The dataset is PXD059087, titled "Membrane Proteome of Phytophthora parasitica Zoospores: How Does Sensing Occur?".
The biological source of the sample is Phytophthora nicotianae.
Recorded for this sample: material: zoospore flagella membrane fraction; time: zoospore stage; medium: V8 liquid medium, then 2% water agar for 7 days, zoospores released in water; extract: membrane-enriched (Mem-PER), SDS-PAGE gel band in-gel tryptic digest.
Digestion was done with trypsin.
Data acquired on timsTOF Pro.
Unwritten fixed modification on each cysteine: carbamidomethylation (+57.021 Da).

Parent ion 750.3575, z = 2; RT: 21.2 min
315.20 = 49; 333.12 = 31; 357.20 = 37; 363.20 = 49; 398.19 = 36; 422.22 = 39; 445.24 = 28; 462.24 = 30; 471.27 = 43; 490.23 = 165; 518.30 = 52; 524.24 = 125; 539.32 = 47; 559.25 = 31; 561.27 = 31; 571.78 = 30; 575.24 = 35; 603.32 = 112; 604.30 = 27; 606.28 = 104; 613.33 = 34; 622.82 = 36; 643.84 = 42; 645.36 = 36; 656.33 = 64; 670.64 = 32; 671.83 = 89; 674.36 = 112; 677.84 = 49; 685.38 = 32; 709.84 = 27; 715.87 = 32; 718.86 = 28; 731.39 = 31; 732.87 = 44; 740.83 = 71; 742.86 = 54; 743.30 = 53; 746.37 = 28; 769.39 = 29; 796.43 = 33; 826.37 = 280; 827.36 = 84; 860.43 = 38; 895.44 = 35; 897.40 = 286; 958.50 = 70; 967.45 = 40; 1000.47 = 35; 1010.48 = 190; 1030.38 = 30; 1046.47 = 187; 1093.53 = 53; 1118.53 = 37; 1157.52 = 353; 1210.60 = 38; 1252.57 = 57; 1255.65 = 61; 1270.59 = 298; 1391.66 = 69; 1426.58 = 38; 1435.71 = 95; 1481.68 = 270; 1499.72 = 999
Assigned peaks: [(606.28, "y5"), (897.40, "y8"), (1010.48, "y9"), (1157.52, "y10"), (1270.59, "y11"), (490.23, "b5"), (603.32, "b6"), (674.36, "b7"), (539.32, "b6-CH4SO"), (462.24, "a5")]
Best match: GTAIM(ox)LAGYDQDTK
ID confidence: 0.99
Competing matches: -
Formula: C63H102N16O24S
Calculated monoisotopic mass: 1498.6974 Da
Error: +2.1 ppm
Backbone bonds with an ion: 6 of 13
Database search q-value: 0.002
Source protein: Proteasome subunit alpha type-3 (AM587_10014140, W2GAZ9)
Protein positions: 133-146
Organism: Phytophthora nicotianae
Specificity: one end was not made by the enzyme
Order not fixed by the main ion series: G1-A3, G8-Y9, D10-K14